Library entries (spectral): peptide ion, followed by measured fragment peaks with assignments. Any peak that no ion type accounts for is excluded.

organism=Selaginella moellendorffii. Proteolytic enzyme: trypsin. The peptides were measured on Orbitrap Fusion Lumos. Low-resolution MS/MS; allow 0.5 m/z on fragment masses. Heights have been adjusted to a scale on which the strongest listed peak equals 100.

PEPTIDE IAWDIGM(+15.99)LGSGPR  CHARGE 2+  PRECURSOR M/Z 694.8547
329.3   13 <y3+>
473.4   28 <y5+>
486.4   24 <b4+>
586.5   24 <y6+>
599.5   26 <b5+>
603.1   100 <y11++>
733.5   16 <y7+>
785.5   16 <b7-H2O+>
790.6   76 <y8+>
791.6   23 <y8+ isotope>
903.7   34 <y9+>
973.7   15 <b9+>
1018.7   32 <y10+>
1019.7   12 <y10+ isotope>
1060.8   13 <b10+>
Estimated confidence: secure, 99%

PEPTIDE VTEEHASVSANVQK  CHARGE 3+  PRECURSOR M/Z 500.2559
201.1   5 <b2+>
418.4   17 <b8-H2O++>
488.1   27 <y4+>
494.5   15 <p-H2O+++>
585.2   10 <y11++>
646.5   31 <y6+>
647.6   9 <y6+ isotope>
650.2   100 <y12++>
700.7   76 <y13++>
Estimated confidence: secure, 99%

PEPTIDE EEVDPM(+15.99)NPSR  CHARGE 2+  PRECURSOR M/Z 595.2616
359.4   62 <y3+>
473.4   16 <b4+ or y4+>
552.3   7 <b5-H2O+>
586.5   100 <p-H2O++>
717.6   30 <y6+>
718.5   15 <y6+ isotope>
813.6   18 <b7-H2O+>
831.6   12 <b7+>
832.6   27 <y7+>
833.6   18 <y7+ isotope>
931.7   8 <y8+>
Estimated confidence: secure, 99%

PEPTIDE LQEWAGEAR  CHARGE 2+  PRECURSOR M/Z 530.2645
242.1   15 <b2+>
371.3   10 <b3+>
375.3   4 <y3+>
432.4   7 <y4+>
485.3   4 <y5-H2O+>
503.3   14 <y5+>
521.6   100 <p-H2O++>
557.4   4 <b4+>
628.3   4 <b5+>
689.5   22 <y6+>
690.6   3 <y6+ isotope>
814.5   5 <b7+>
818.6   81 <y7+>
819.6   30 <y7+ isotope>
Estimated confidence: secure, 99%